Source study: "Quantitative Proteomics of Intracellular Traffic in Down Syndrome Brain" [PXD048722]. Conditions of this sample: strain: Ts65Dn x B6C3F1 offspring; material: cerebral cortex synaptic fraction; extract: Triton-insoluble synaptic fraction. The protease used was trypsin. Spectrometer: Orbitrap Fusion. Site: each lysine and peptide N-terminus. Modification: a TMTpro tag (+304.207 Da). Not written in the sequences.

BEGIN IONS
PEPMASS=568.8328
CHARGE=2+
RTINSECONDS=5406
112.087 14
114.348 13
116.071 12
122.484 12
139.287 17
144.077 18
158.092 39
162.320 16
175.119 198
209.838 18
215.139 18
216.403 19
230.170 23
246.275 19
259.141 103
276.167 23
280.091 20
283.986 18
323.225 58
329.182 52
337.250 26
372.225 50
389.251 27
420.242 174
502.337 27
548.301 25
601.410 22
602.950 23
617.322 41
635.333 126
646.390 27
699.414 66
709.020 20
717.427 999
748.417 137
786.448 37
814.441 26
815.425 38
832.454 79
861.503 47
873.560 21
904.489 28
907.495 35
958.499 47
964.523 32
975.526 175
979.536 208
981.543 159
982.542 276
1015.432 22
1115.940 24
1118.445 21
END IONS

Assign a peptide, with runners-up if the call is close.
N[+0.9840]AGSLLTR
P(correct): 0.99

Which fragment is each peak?
112.087 [R-NH3 immonium], 158.092 [y1-NH3+], 175.119 [y1+], 215.139 [internal-LT], 259.141 [y2-NH3+], 276.167 [y2+], 329.182 [internal-AGSL], 372.225 [y3-NH3+], 389.251 [y3+], 420.242 [b1+], 502.337 [y4+], 548.301 [b3+], 617.322 [b4-H2O+], 635.333 [b4+], 646.390 [y6+], 699.414 [y7-H2O+], 717.427 [y7+], 748.417 [b5+], 861.503 [b6+]

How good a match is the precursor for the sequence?
m/z (calc) = 568.8334; error = -1.0 ppm.

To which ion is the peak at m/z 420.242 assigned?
The ion b1+ accounts for m/z 420.242: the first residue (N), charge 1+.

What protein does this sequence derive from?
V-type proton ATPase subunit C 1 (Atp6v1c1, Q9Z1G3), residues 157 to 164.

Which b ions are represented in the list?
b1, b3, b4, b5 and b6.